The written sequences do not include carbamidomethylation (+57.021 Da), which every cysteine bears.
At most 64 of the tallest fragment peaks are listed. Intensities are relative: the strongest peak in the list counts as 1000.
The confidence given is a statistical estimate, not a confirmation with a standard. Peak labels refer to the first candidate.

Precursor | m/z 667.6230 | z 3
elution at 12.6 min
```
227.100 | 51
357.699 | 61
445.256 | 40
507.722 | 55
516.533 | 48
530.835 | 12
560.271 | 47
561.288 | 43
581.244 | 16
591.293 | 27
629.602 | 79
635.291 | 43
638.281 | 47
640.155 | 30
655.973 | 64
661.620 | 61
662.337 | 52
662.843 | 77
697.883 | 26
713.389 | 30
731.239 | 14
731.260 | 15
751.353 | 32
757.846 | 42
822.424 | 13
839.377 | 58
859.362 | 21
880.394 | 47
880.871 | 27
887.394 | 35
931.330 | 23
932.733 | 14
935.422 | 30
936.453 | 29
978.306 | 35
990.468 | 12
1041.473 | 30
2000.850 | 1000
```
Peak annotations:
- 713.389: y6
- 757.846: y13++
- 935.422: y16++
- 731.260: b6
- 931.330: b8
- 591.293: y10-H2O++
- 661.620: precursor-H2O+++
Assignment: MPEEEDAEMPEPSPERK (0.90)
PTMs: none; Calculated monoisotopic mass: 1999.8503 Da; Explained intensity: 10%; Backbone bonds with an ion: 5 of 16

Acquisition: The sample is from Nicotiana benthamiana. Conditions of this sample: material: leaf; treatment: TurboID-EYFP-p14 (bait); extract: streptavidin enrichment of biotinylated proteins; dose: 200 µM biotin; time: 40 h post-infiltration plus 6 h biotin; method: timsTOF Pro 2, DDA. enzyme=trypsin.